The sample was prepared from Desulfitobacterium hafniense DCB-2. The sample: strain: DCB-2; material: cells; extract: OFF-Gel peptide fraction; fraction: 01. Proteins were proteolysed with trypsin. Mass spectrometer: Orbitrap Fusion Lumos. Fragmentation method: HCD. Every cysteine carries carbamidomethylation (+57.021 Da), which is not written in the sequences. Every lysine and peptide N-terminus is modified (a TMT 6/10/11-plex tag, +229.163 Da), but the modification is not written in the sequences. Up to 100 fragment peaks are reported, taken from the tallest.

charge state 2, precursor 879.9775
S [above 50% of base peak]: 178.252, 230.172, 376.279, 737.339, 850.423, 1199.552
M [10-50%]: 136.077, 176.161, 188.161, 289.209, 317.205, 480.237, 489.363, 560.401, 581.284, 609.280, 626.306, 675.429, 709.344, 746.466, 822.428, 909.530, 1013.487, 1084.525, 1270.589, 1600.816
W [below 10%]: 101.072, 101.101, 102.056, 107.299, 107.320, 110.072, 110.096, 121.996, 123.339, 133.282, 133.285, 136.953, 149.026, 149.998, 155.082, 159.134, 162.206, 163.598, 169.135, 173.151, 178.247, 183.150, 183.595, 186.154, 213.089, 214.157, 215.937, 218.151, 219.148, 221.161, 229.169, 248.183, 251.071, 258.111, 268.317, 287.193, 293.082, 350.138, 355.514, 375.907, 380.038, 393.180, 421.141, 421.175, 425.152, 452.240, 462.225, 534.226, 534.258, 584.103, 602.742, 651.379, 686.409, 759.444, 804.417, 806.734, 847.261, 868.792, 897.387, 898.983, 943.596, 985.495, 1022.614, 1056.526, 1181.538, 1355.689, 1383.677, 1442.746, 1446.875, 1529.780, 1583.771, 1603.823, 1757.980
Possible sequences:
  SM[+31.9898]EQIYADAIK (prob. 90%)
Modified residues: dioxidation on M2 | Monoisotopic mass: 1757.9275 Da | Precursor error: +7.3 ppm | Bonds covered: 10 of 10 | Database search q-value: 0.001 | Protein: CO-methylating acetyl-CoA synthase (Dhaf_2797, B8FXA2) | Protein positions: 2-12
Peak assignments:
| m/z | ion |
|---|---|
| 230.172 | tag ion |
| 737.339 | b4 |
| 1199.552 | b8 |
| 850.423 | b5 |
| 376.279 | y1 |
| 709.344 | a4 |
| 609.280 | b3 |
| 560.401 | y3 |
| 581.284 | a3 |
| 1013.487 | b6 |
| 822.428 | a5 |
| 1270.589 | b9 |
| 909.530 | y6 |
| 480.237 | b2 |
| 1084.525 | b7 |
| 317.205 | b1 |
| 489.363 | y2 |
| 746.466 | y5 |
| 675.429 | y4 |
| 289.209 | a1 |
| 136.077 | imm. Y |
| 1022.614 | y7 |
| 1383.677 | b10 |
| 985.495 | a6 |
| 350.138 | internal-YAD |
| 421.141 | internal-M[+31.9898]EQ |
| 293.082 | internal-M[+31.9898]E |
| 452.240 | a2 |
| 1181.538 | b8-H2O |
| 258.111 | internal-EQ |
| 1355.689 | a10 |
| 1442.746 | y10 |
| 534.226 | internal-M[+31.9898]EQI |
| 462.225 | b2-H2O |
| 1056.526 | a7 |
| 534.258 | internal-EQIY |
| 421.175 | internal-YADA |
| 102.056 | imm. E |
| 101.072 | imm. Q |